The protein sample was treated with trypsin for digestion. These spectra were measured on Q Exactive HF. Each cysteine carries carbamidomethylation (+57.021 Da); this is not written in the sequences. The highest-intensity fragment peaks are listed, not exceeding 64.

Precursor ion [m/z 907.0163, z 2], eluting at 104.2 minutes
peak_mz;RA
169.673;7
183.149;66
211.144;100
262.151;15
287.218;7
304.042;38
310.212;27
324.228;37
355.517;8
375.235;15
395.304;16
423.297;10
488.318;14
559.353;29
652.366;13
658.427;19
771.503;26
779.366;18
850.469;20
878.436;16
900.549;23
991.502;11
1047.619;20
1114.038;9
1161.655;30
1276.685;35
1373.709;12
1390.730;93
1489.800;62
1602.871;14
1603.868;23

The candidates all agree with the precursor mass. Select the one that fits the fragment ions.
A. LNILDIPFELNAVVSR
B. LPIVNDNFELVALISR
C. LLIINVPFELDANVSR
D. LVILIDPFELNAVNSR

Candidate B. Matched b and y ion counts: 2 for A, 18 for B, 2 for C and 2 for D.

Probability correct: 99%
What each peak is: 262.151 is y2+, 375.235 is y3+, 488.318 is y4+, 559.353 is y5+, 658.427 is y6+, 771.503 is y7+, 900.549 is y8+, 1047.619 is y9+, 1161.655 is y10+, 1276.685 is y11+, 1390.730 is y12+, 1489.800 is y13+, 1602.871 is y14+, 850.469 is y15++, 211.144 is b2+, 324.228 is b3+, 423.297 is b4+, 652.366 is b6+, 1373.709 is y12-NH3+, 183.149 is a2+, 395.304 is a4+, 310.212 is PIV internal, 1603.868 is y14+ 13C